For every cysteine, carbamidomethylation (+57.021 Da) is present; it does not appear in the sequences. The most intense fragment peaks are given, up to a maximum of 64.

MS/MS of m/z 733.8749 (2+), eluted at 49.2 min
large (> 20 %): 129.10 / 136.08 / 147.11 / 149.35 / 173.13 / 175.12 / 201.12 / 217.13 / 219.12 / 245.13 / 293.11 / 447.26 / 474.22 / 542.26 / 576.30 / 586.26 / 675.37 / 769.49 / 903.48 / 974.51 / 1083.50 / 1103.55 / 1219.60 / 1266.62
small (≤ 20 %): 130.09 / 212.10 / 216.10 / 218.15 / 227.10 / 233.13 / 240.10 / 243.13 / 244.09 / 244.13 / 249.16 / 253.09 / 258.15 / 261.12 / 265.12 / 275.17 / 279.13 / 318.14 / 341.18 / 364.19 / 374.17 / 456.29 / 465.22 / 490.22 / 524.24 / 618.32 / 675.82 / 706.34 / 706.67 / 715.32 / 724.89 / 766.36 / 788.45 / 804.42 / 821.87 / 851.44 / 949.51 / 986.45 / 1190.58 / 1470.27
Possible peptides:
  SLYEADLVETAQK [99%]
Molecular formula: C64H103N15O24
Monoisotopic mass: 1465.7300 Da
Mass error: +3.5 ppm
Share of listed intensity explained: 42%
Backbone bonds with an ion: 10 of 12
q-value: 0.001
Neutral mass: 1465.735 Da
Residues the ladder does not order: S1-L2, T10-A11
Annotation: [(129.10, "y1-18"), (130.09, "y1-17"), (136.08, "imm Y"), (147.11, "y1"), (173.13, "a2"), (201.12, "b2"), (258.15, "y2-17"), (275.17, "y2"), (447.26, "y4"), (576.30, "y5"), (675.37, "y6"), (788.45, "y7"), (903.48, "y8"), (974.51, "y9"), (1103.55, "y10"), (1266.62, "y11")]

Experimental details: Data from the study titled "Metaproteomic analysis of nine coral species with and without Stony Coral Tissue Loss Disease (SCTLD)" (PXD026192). Recorded for this sample: organism: Diploria labyrinthiformis; material: coral nubbin (tissue with skeleton). Proteins were proteolysed with trypsin. Source instrument: Orbitrap Fusion Lumos.